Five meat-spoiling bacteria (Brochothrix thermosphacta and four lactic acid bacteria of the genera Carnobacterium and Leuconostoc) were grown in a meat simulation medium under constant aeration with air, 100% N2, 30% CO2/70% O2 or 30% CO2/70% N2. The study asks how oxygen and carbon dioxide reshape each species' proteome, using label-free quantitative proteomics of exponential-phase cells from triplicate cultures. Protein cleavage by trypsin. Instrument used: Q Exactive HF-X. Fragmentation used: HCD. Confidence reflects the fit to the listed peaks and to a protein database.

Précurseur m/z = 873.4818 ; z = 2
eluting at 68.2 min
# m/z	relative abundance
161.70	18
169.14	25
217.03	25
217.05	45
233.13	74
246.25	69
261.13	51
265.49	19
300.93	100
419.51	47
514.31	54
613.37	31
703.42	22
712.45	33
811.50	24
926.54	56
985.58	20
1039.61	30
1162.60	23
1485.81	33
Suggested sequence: M(ox)LPYWLDVVVPELR
Est. probability: 0.99
Close rivals: none in contention
Modified residues: oxidation on M1 | Molecular formula: C83H128N18O21S | Calculated mass: 1744.9222 Da | Mass error: +15.4 ppm | Backbone bonds with an ion: 7 of 13 | Source protein: 2,3-bisphosphoglycerate-dependent phosphoglycerate mutase (gpmA, A0AB35G0E4) | Residues: 152-165 | Stretches of unproven order: M1-L2, P3-W5, P11-R14
Matched peaks:
- y4, 514.31
- y5, 613.37
- y6, 712.45
- y7, 811.50
- y8, 926.54
- y9, 1039.61
- y12, 1485.81
- b2, 261.13
- a2, 233.13